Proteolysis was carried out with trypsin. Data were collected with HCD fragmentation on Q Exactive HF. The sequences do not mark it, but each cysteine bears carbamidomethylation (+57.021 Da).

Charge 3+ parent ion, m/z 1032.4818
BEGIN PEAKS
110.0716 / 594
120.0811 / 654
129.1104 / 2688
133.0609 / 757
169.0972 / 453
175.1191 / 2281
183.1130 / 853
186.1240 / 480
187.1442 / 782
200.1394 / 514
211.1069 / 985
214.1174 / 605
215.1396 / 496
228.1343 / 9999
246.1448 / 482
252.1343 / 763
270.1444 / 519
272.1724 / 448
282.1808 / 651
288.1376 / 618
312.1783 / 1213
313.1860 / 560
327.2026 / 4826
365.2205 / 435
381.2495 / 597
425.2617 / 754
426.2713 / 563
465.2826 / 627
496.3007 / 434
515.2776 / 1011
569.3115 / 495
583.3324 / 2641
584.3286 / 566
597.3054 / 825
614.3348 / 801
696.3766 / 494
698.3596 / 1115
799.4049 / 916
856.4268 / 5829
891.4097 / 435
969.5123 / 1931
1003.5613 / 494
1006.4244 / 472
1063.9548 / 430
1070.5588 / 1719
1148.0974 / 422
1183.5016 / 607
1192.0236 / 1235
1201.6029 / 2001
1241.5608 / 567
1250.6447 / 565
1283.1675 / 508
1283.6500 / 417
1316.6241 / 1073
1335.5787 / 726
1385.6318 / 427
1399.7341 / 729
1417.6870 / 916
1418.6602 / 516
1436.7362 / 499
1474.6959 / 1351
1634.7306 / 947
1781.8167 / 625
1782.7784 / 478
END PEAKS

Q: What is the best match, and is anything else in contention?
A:
#1 LNVVGMVGSIDNDFCGTDMTIGTDSALHR (confident)

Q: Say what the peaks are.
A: y1 at 175.1191 | y2 at 312.1783 | y3 at 425.2617 | y4 at 496.3007 | y5 at 583.3324 | y6 at 698.3596 | y7 at 799.4049 | y8 at 856.4268 | y9 at 969.5123 | y10 at 1070.5588 | y11 at 1201.6029 | y12 at 1316.6241 | y13 at 1417.6870 | y14 at 1474.6959 | y15 at 1634.7306 | y16^2 at 891.4097 | y22^2 at 1192.0236 | y23^2 at 1241.5608 | y25^2 at 1335.5787 | b2 at 228.1343 | b3 at 327.2026 | b4 at 426.2713 | b6 at 614.3348 | y22-NH3^2 at 1183.5016 | b2-NH3 at 211.1069 | b5-H2O at 465.2826 | b6-NH3 at 597.3054 | b7-NH3 at 696.3766 | a2 at 200.1394 | int NV-CO at 186.1240 | int TI-CO at 187.1442 | int NV at 214.1174 | int TI at 215.1396 | int VGM at 288.1376 | int NVV at 313.1860 | immonium H at 110.0716 | immonium F at 120.0811

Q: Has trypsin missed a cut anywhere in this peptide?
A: Missed sites: 0.

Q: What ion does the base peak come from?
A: m/z 228.1343: b2, the first 2 residues (LN), charge 1+.

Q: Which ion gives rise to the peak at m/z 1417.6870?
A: Peak m/z 1417.6870 -> y13: the last 13 residues (TDMTIGTDSALHR), charge 1+.